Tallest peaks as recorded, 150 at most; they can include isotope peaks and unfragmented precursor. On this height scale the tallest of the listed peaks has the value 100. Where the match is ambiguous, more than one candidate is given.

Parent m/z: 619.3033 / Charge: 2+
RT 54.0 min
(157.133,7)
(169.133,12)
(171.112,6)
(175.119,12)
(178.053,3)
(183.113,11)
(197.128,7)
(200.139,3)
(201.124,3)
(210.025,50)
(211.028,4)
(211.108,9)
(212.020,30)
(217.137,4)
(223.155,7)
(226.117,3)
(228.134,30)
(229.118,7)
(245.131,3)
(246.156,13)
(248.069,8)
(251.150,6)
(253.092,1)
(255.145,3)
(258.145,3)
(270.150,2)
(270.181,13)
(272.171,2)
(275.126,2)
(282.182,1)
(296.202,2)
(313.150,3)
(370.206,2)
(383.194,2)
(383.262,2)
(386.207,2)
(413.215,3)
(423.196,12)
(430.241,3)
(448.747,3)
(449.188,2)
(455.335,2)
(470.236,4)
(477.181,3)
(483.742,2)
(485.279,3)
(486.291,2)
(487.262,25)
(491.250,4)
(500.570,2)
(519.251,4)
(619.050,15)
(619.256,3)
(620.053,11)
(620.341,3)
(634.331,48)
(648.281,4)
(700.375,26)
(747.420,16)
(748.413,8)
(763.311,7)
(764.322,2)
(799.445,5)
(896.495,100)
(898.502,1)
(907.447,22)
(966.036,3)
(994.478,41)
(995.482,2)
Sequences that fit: {"SGVSC(+57.02)IFGPGTR": "near certain"}
Chemical formula: C52H84N16O17S
Matched intensity: 27%
Cleavages seen: 7 of 11
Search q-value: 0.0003
Precursor neutral mass: 1236.592 Da
Residues whose order the peaks leave open: S1-V3, P9-T11
What each peak is: y1 = 175.119; b3-H2O = 226.117; b4-H2O = 313.150; y4-NH3 = 413.215; y4 = 430.241; y5-NH3 = 470.236; y5 = 487.262; y6 = 634.331; y7 = 747.420; y8 = 907.447; y9 = 994.478; y9+i = 995.482

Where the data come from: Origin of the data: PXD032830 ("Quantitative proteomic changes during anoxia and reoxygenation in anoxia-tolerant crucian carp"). The sample: organism: Carassius carassius. Digest: trypsin. The measurements were made on Q Exactive.